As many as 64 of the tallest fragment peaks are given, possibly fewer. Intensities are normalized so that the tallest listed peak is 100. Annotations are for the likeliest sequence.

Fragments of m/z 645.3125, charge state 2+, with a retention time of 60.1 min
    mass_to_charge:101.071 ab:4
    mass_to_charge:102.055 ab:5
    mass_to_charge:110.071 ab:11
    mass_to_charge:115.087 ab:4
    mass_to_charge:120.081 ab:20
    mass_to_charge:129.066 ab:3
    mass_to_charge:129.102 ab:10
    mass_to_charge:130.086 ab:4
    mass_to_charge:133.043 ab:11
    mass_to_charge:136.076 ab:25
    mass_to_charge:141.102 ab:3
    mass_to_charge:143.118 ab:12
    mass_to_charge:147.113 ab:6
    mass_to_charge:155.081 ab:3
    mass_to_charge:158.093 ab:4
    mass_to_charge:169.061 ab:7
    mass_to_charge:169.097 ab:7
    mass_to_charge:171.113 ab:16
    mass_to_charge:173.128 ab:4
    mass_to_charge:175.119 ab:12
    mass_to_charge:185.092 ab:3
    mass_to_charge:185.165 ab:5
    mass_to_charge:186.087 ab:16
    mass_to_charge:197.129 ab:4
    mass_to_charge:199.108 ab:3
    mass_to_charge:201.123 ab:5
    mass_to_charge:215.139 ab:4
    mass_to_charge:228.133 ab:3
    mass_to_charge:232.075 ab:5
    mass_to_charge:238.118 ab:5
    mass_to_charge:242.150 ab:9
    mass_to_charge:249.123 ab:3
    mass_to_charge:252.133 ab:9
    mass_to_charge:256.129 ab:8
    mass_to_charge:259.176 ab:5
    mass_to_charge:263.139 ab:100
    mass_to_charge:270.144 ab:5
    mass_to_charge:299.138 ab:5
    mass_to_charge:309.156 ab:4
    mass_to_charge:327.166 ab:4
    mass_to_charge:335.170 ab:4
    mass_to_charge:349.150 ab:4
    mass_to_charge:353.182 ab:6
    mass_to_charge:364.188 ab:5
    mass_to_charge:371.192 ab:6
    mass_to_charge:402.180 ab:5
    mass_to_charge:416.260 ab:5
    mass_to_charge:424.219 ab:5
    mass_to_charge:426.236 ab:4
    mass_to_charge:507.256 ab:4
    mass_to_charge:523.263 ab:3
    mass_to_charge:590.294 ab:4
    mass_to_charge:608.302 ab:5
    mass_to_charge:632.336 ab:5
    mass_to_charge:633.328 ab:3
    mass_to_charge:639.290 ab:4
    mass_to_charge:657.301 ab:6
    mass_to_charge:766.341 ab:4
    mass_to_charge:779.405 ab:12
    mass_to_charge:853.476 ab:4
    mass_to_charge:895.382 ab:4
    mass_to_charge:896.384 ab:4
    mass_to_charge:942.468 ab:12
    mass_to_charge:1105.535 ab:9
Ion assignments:
* 120.08 = imm. F
* 133.04 = imm. C(cam)
* 143.12 = a_2
* 171.11 = b_2
* 238.12 = int. PGT-H2O
* 242.15 = b_3
* 252.13 = int. TPA-H2O
* 256.13 = int. PGT
* 263.14 = y_2
* 270.14 = int. TPA
* 327.17 = int. GTPA
* 353.18 = int. PGTP
* 364.19 = y_3
* 371.19 = int. TPAT
* 402.18 = b_4
* 424.22 = int. PGTPA
* 633.33 = y_6
* 639.29 = b_7-H2O
* 657.30 = b_7
First choice: AVAC[Carbamidomethyl]PGTPATTPF
How sure: confident, 99%
Formula: C57H88N14O18S; Calculated monoisotopic mass: 1288.6122 Da; Error: -1.3 ppm; Bonds covered: 6 of 12; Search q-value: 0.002; Organism: Homo sapiens; Peptide ends: one end was not made by the enzyme; Order not shown by the fragments: A1-V2, P5-T7, P8-T10, P12-F13

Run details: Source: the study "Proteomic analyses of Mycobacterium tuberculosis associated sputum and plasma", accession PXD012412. Species listed for the study: Mycobacterium tuberculosis and Homo sapiens. Sample details: extract: FASP tryptic digest. Proteins were subjected to digestion with trypsin. These are HCD spectra acquired on Q Exactive.